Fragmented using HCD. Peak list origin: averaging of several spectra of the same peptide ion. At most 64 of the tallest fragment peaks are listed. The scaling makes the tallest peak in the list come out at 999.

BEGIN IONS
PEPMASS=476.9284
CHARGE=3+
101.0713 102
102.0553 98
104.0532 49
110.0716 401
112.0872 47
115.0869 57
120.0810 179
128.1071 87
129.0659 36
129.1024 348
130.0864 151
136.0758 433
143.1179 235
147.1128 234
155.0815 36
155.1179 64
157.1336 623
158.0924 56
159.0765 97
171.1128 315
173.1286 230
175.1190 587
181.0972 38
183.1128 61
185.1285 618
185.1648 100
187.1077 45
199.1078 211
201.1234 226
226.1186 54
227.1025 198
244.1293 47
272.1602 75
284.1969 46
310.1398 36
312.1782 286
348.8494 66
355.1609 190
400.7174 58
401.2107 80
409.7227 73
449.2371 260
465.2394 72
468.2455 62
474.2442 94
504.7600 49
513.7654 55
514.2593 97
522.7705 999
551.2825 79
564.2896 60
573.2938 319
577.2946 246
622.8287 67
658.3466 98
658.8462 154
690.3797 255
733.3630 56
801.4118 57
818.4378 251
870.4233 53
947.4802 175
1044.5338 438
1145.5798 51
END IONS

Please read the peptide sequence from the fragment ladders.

The precursor is at m/z 476.9284, its charge is 3+, and its neutral mass is 1427.763 Da.

Start at 19.018 (water plus a proton) and follow the y series from the C-terminus:
y1 175.1190: +156.1012 = R
y2 312.1782: +137.0592 = H
y3 449.2371: +137.0589 = H
y4 577.2946: +128.0575 = Q
y5 690.3797: +113.0851 = L/I
y6 818.4378: +128.0581 = Q
y7 947.4802: +129.0424 = E
y8 1044.5338: +97.0536 = P
y9 1145.5798: +101.0460 = T
Between the last y ion and the whole peptide (MH+): 283.19 = unidentified residues

b series (read from the N-terminus; start 1.007, a proton):
b2 185.1285: +184.1212 = a gap that fits A + L/I (order open)
b3 284.1969: +99.0684 = V

Putting the steps together: {184.1212}VTPEQLQHHR. This is not a full sequence. Read L as L or I.

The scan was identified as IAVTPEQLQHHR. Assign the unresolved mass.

- IA: calculated 184.121, observed 184.1212
Its calculated mass is 1427.763 Da, and the precursor gives 1427.763.

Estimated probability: 99%
Peaks accounted for: 175.1190 y1, 312.1782 y2, 449.2371 y3, 577.2946 y4, 690.3797 y5, 818.4378 y6, 409.7227 y6(2+), 947.4802 y7, 474.2442 y7(2+), 1044.5338 y8, 522.7705 y8(2+), 1145.5798 y9, 573.2938 y9(2+), 622.8287 y10(2+), 658.3466 y11(2+), 185.1285 b2, 284.1969 b3, 158.0924 y1-NH3, 801.4118 y6-NH3, 401.2107 y6-NH3(2+), 465.2394 y7-H2O(2+), 513.7654 y8-H2O(2+), 514.2593 y8-NH3(2+), 564.2896 y9-H2O(2+), 157.1336 a2, 143.1179 internal AV-CO, 171.1128 internal AV, 173.1286 internal VT-CO, 181.0972 internal TP-H2O, 183.1128 internal VT-H2O, 199.1078 internal TP, 201.1234 internal VT, 227.1025 internal PE, 272.1602 internal AVT, 355.1609 internal PEQ, 468.2455 internal PEQL, 733.3630 internal PEQLQH, 101.0713 immonium Q, 102.0553 immonium E, 110.0716 immonium H, 112.0872 immonium R-NH3, 658.8462 y11(2+) 13C